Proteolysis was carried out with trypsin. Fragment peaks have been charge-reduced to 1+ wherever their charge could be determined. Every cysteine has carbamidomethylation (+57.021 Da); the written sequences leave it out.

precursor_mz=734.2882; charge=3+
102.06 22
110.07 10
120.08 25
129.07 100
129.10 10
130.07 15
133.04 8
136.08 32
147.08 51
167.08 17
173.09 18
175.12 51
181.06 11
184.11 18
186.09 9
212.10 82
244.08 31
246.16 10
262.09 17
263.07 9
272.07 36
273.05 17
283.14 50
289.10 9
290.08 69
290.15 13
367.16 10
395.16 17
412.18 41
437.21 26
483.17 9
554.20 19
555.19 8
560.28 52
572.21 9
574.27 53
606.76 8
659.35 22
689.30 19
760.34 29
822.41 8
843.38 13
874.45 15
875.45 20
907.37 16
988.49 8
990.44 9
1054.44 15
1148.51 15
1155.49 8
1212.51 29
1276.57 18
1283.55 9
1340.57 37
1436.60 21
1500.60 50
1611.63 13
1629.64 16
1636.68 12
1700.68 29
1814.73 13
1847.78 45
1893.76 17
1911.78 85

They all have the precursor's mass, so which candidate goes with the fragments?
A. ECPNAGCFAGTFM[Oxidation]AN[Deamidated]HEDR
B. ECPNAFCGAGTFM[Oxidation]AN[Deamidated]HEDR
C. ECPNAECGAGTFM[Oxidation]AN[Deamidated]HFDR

Answer: C, ECPNAECGAGTFM[Oxidation]AN[Deamidated]HFDR. b and y ion matches: 8 for A, 8 for B and 20 for C.

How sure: very high
Labelled peaks: 175.12 y1; 290.15 y2; 437.21 y3; 574.27 y4; 689.30 y5; 760.34 y6; 907.37 y7; 1054.44 y8; 1155.49 y9; 1212.51 y10; 606.76 y10++; 1283.55 y11; 1340.57 y12; 1500.60 y13; 1629.64 y14; 1700.68 y15; 1814.73 y16; 1911.78 y17; 290.08 b2; 572.21 b5; 843.38 y7-CH4SO; 990.44 y8-CH4SO; 1148.51 y10-CH4SO; 1276.57 y12-CH4SO; 1436.60 y13-CH4SO; 1611.63 y14-H2O; 1636.68 y15-CH4SO; 1847.78 y17-CH4SO; 1893.76 y17-H2O; 272.07 b2-H2O; 483.17 b4-H2O; 554.20 b5-H2O; 555.19 b5-NH3; 102.06 a1; 262.09 a2; 129.07 internal GA; 184.11 internal PN-CO; 186.09 internal NA; 212.10 internal PN; 283.14 internal PNA; 289.10 internal CGA; 412.18 internal PNAE; 110.07 immonium H; 120.08 immonium F; 133.04 immonium C(cam)